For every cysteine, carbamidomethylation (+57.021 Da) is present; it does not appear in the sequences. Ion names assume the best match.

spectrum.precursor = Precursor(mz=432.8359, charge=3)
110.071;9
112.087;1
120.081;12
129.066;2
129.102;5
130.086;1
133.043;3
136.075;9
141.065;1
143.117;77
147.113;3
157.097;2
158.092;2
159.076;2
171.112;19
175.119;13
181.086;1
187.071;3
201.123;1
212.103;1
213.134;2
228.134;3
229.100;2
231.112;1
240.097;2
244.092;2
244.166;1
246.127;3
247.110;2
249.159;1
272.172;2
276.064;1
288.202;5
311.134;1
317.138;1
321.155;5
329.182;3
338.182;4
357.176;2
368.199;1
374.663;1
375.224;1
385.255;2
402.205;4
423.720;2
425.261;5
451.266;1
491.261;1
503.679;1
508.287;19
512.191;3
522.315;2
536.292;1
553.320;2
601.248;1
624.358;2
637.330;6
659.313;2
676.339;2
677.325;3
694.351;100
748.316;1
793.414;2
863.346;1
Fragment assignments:
y4 601.248
y5 748.316
y5 2+ 374.663
y6 863.346
y7 2+ 512.191
y7-NH3 2+ 503.679
a1 133.043
a2 246.127
immonium H 110.071
immonium R-NH3 112.087
immonium F 120.081
Peptide: CLCDFCRHE (weak)
Measured neutral mass: 1295.486 Da

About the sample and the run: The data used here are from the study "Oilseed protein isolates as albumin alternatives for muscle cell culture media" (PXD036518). Conditions of this sample: organism: Brassica napus; material: rapeseed protein isolate; extract: alkaline extraction, acid precipitation, soluble at pH 7.2, ultrafiltration 3 kDa. The protease here was trypsin. Fragmentation was carried out by HCD, with Orbitrap Exploris 480 as the instrument.